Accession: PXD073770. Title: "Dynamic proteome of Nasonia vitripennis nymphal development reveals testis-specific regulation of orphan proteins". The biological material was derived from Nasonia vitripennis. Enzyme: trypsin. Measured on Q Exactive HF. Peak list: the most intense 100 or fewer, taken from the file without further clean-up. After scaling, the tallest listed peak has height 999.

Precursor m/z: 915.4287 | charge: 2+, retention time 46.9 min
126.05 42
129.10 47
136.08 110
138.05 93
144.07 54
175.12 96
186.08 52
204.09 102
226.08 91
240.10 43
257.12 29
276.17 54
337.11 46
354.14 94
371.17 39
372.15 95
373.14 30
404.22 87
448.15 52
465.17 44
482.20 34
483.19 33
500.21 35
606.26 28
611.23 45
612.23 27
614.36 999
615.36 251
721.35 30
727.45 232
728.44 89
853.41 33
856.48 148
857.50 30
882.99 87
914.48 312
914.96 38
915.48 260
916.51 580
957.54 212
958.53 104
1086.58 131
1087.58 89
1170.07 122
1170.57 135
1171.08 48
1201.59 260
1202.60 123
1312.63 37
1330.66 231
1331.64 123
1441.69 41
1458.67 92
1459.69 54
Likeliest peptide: ENQQEDETELPLQTR
ID confidence: very high, 99%
Modified residues: none
Elemental formula: C74H120N22O32
Calculated mass: 1828.8439 Da
Mass error: -0.6 ppm
Matched intensity: 58%
Bonds covered: 11 of 14
Neutral mass: 1828.843 Da
Fragment ions:
y1 175.12
b2-H2O 226.08
int. QQ 257.12
y2 276.17
b3-H2O 354.14
int. NQQ 371.17
b3 372.15
int. QED 373.14
y3 404.22
b4-H2O 482.20
b4-NH3 483.19
b4 500.21
b5-H2O 611.23
b5-H2O M+1 612.23
y5 614.36
y5 M+1 615.36
y12-NH3²⁺ 721.35
y6 727.45
y7 856.48
y8 957.54
y8 M+1 958.53
y9 1086.58
y9 M+1 1087.58
y10 1201.59
y10 M+1 1202.60
y11-H2O 1312.63
y11 1330.66
y12-NH3 1441.69